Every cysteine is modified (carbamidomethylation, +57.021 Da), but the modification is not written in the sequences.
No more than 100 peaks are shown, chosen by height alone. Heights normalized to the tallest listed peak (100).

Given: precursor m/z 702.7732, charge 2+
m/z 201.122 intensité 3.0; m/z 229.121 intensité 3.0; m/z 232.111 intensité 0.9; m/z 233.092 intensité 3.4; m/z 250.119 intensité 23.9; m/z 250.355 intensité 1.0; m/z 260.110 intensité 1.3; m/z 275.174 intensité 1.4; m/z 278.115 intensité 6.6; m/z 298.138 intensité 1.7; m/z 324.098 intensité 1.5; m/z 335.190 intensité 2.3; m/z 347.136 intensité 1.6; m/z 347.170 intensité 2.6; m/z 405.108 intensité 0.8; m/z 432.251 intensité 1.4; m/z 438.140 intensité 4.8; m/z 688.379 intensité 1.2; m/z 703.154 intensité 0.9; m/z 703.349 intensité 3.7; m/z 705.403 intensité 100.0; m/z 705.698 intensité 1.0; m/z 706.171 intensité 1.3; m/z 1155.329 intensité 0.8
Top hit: NYCVDCEETSK (prob. 90%)
Theoretical neutral mass: 1403.5333 Da
Intensity explained: 23%
Bond coverage: 3 of 10
Neutral mass: 1403.532 Da
Order taken from the database: N1-Y2, V4-E8, T9-K11
Interpreted peaks:
335.190  y3
278.115  b2
438.140  b3
250.119  a2
405.108  int(DCE)

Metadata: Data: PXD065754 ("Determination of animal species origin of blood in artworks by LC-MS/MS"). Recorded for this sample: extract: tryptic peptide digest. Protease: trypsin. For these measurements the instrument was timsTOF HT.